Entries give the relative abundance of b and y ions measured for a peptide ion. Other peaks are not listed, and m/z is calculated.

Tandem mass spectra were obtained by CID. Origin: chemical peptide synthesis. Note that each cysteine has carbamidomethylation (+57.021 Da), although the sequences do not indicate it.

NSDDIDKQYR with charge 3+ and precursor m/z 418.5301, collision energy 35
175.119 20 y1
202.082 150 b2
233.624 20 y3++
297.672 270 y4++
317.109 10 b3
338.182 10 y2
355.185 300 y5++
394.675 20 b7++
411.727 230 y6++
432.136 30 b4
458.704 10 b8++
466.241 30 y3
469.241 400 y7++
526.754 999 y8++
545.220 30 b5
570.270 899 y9++
594.336 30 y4
660.247 20 b6
709.363 10 y5

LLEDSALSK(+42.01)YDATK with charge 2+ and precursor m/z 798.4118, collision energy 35
227.175 10 b2
248.160 20 y2
319.198 50 y3
356.218 30 b3
434.225 150 y4
471.245 70 b4
500.271 20 b9++
558.277 40 b5
597.288 300 y5
629.314 170 b6
685.328 120 y12++
725.359 10 b13++
742.398 320 b7
767.393 270 y6
829.430 60 b8
854.425 999 y7
967.509 500 y8
999.536 110 b9
1038.547 200 y9
1125.579 160 y10
1162.599 100 b10
1240.606 180 y11
1277.626 70 b11
1348.663 60 b12
1369.648 170 y12
1449.711 70 b13

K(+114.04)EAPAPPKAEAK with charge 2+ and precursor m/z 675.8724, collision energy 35
218.150 70 y2
347.193 20 y3
354.687 40 b6++
372.188 240 b2
418.230 80 y4
443.225 639 b3
454.764 10 y9++
490.282 40 y10++
540.278 20 b4
546.325 20 y5
567.301 50 b10++
602.820 90 b11++
611.315 430 b5
643.377 70 y6
708.367 10 b6
740.430 500 y7
805.420 20 b7
811.467 40 y8
908.520 999 y9
933.515 50 b8
979.557 559 y10
1004.552 40 b9
1108.600 10 y11
1133.595 240 b10
1204.632 60 b11

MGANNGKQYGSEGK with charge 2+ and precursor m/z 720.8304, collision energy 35
204.134 60 y2
260.106 100 b3
333.177 240 y3
337.158 120 b7++
374.149 60 b4
384.680 20 y7++
420.209 240 y4
477.230 859 y5
488.192 100 b5
511.230 160 b10++
534.259 140 y10++
545.214 80 b6
554.746 80 b11++
591.281 360 y11++
619.267 260 b12++
626.799 480 y12++
640.294 999 y6
647.778 160 b13++
655.310 619 y13++
673.309 360 b7
768.352 599 y7
801.367 280 b8
896.447 180 y8
953.469 599 y9
964.431 240 b9
1021.452 100 b10
1067.512 500 y10
1108.484 140 b11
1181.555 40 y11
1237.527 480 b12
1294.548 200 b13

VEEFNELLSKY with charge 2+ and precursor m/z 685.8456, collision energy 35
229.118 260 b2
310.176 340 y2
358.161 170 b3
397.208 709 y3
505.229 180 b4
510.292 509 y4
571.790 230 y9++
595.309 839 b10++
619.272 180 b5
623.376 200 y5
636.311 60 y10++
748.315 430 b6
752.419 130 y6
861.399 470 b7
866.462 260 y7
974.483 999 b8
1013.530 340 y8
1061.515 619 b9
1142.573 769 y9
1189.610 400 b10
1271.615 50 y10

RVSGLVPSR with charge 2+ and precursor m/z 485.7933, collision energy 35
175.119 320 y1
200.619 20 b4++
256.177 20 b2
257.161 30 b5++
262.151 20 y2
314.692 30 y6++
343.209 90 b3
355.221 40 b7++
359.204 220 y3
398.737 20 b8++
400.230 90 b4
407.743 80 y8++
458.272 110 y4
513.314 150 b5
571.356 30 y5
612.383 999 b6
628.378 80 y6
715.410 290 y7
796.468 320 b8
814.478 360 y8

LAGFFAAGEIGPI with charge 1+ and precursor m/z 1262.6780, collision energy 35
536.287 10 b5
585.324 20 y6
607.324 30 b6
656.361 20 y7
678.361 30 b7
727.398 60 y8
735.382 70 b8
864.425 519 b9
874.467 30 y9
977.509 999 b10
1034.531 769 b11
1131.583 250 b12
1149.594 50 y12

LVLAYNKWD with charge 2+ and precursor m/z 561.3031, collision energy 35
213.160 290 b2
281.635 40 y4++
320.124 80 y2
326.244 170 b3
397.281 200 b4
398.685 60 y6++
401.745 20 b7++
448.219 100 y3
455.227 350 y7++
494.784 659 b8++
504.761 370 y8++
674.387 50 b6
725.325 539 y5
796.362 470 y6
802.482 270 b7
909.446 999 y7
988.561 190 b8
1008.515 40 y8

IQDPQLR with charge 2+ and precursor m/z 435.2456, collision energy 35
175.119 20 y1
242.150 330 b2
288.203 10 y2
357.177 220 b3
378.704 90 y6++
513.314 360 y4
628.341 999 y5
695.372 30 b6
756.400 60 y6

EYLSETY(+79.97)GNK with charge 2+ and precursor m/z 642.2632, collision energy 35
293.113 100 b2
318.177 110 y3
406.197 60 b3
439.668 60 y7++
493.229 30 b4
496.210 290 y8++
561.207 170 y4
577.742 10 y9++
622.272 40 b5
662.255 350 y5
723.320 20 b6
791.297 190 y6
878.329 999 y7
966.349 30 b7
991.413 200 y8
1137.414 20 b9

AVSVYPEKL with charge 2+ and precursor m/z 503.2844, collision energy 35
171.113 210 b2
258.145 80 b3
260.197 60 y2
325.181 20 y5++
357.213 100 b4
389.239 30 y3
418.232 210 y7++
437.737 320 b8++
467.766 20 y8++
486.292 549 y4
520.277 130 b5
617.329 20 b6
649.356 619 y5
746.372 70 b7
748.424 130 y6
835.456 999 y7
874.467 130 b8

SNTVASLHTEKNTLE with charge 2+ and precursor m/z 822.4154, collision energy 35
261.145 30 y2
303.130 70 b3
362.192 20 y3
402.198 60 b4
456.233 40 b9++
473.235 80 b5
476.235 30 y4
542.785 70 y9++
560.267 30 b6
584.801 60 b11++
586.301 70 y10++
604.330 170 y5
621.820 80 y11++
641.823 140 b12++
671.354 100 y12++
673.352 60 b7
692.347 569 b13++
721.878 220 y13++
733.373 120 y6
748.889 999 b14++
778.899 30 y14++
810.410 110 b8
834.420 180 y7
911.458 210 b9
971.479 519 y8
1040.501 390 b10
1084.563 120 y9
1168.596 240 b11
1171.595 320 y10
1242.632 330 y11
1282.639 60 b12
1341.701 50 y12
1383.686 50 b13
1442.749 10 y13

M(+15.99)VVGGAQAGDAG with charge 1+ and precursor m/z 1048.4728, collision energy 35
390.162 10 y5
460.222 10 b5
518.221 130 y6
531.260 70 b6
589.258 50 y7
646.279 50 y8
659.318 260 b7
703.301 360 y9
730.355 360 b8
787.377 110 b9
802.369 360 y10
901.437 10 y11
902.404 679 b10
973.441 999 b11